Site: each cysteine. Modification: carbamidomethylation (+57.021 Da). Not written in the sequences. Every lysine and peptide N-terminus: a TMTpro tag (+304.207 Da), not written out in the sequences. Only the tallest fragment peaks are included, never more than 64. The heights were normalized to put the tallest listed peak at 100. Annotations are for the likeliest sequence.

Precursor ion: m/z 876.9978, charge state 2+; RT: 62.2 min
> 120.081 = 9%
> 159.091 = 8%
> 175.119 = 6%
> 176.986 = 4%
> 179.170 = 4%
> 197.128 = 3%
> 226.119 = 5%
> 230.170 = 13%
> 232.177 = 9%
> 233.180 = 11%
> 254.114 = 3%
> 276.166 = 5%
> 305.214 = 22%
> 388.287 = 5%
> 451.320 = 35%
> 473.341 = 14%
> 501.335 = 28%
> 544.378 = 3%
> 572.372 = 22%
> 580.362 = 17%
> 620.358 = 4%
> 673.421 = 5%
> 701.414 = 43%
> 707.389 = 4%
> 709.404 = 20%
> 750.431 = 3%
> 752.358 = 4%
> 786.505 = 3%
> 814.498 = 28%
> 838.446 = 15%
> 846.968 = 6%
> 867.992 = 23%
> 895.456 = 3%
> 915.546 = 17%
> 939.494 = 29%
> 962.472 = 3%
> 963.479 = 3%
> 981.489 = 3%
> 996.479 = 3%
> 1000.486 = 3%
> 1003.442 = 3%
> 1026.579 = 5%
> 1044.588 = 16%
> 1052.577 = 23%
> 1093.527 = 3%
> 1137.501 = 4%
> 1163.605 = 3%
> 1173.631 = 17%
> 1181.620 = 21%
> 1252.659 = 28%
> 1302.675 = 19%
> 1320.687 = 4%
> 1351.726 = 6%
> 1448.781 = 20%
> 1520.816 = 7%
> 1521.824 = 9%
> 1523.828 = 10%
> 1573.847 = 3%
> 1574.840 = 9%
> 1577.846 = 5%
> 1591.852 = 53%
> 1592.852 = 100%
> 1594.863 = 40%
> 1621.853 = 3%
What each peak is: 451.320 -> y1 +K; 580.362 -> y2 +E; 709.404 -> y3 +E; 838.446 -> y4 +E; 939.494 -> y5 +T; 1052.577 -> y6 +L; 1181.620 -> y7 +E; 1252.659 -> y8 +A; 1351.726 -> y9 +V; 501.335 -> b2 +PV; 572.372 -> b3 +A; 701.414 -> b4 +E; 814.498 -> b5 +L; 915.546 -> b6 +T; 1044.588 -> b7 +E; 1173.631 -> b8 +E; 1302.675 -> b9 +E; 1163.605 -> y7-H2O; 1026.579 -> b7-H2O; 473.341 -> a2; 544.378 -> a3; 673.421 -> a4; 786.505 -> a5; 867.992 -> p-H2O++; 305.214 -> whole tag
Rank 1: PVAELTEEEK
Confidence in the match: confident
PTMs: only the fixed ones
Monoisotopic mass: 1751.9802 Da
Precursor error: +0.5 ppm
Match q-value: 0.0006
From protein: Small ribosomal subunit protein uS7m (Mrps7, Q80X85)
Location: 54-63
Protein's organism: Mus musculus
Residues whose order the peaks leave open: none

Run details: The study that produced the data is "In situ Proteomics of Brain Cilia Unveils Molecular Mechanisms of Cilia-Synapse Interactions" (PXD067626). The sample is from Mus musculus. The sample: extract: streptavidin-enriched biotinylated proteins; fraction: fraction 2. Proteolysis was carried out with trypsin. The method of fragmentation was HCD.